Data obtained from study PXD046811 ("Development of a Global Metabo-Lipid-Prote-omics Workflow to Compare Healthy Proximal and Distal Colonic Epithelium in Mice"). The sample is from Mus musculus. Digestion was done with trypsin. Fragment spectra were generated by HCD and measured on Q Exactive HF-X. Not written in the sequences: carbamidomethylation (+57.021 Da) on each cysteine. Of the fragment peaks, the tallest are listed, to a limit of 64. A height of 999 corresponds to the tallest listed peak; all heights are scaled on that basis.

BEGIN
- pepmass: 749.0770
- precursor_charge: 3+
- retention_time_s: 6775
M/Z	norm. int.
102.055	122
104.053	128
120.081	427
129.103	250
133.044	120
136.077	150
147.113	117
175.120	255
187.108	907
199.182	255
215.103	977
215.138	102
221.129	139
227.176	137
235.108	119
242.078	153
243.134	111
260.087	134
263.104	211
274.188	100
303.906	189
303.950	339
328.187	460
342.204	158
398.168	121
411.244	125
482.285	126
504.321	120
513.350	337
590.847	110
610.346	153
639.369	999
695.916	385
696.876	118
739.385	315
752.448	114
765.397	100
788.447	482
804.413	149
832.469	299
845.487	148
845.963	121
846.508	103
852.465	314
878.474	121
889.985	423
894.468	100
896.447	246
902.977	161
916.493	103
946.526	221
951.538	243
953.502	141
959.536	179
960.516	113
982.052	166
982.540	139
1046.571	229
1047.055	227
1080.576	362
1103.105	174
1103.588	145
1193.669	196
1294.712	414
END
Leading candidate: DVILDNPALTLEVLEQAHVR (high)
PTMs: none; Molecular formula: C99H165N27O32; Theoretical neutral mass: 2244.2114 Da; Mass error: -1.0 ppm; Share of listed intensity explained: 42%; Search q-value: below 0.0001; Protein: Protein-glutamine gamma-glutamyltransferase E (Tgm3, Q08189); Organism: Mus musculus
Annotation: 102.055 [imm. E] | 175.120 [y1] | 187.108 [a2] | 215.103 [b2] | 274.188 [y2] | 328.187 [b3] | 342.204 [int. ILD] | 398.168 [int. DNPA] | 411.244 [y3] | 482.285 [y4] | 610.346 [y5] | 739.385 [y6] | 788.447 [y14++] | 852.465 [y7] | 894.468 [y16-NH3++] | 902.977 [y16++] | 951.538 [y8] | 959.536 [y17++] | 1080.576 [y9] | 1193.669 [y10] | 1294.712 [b12]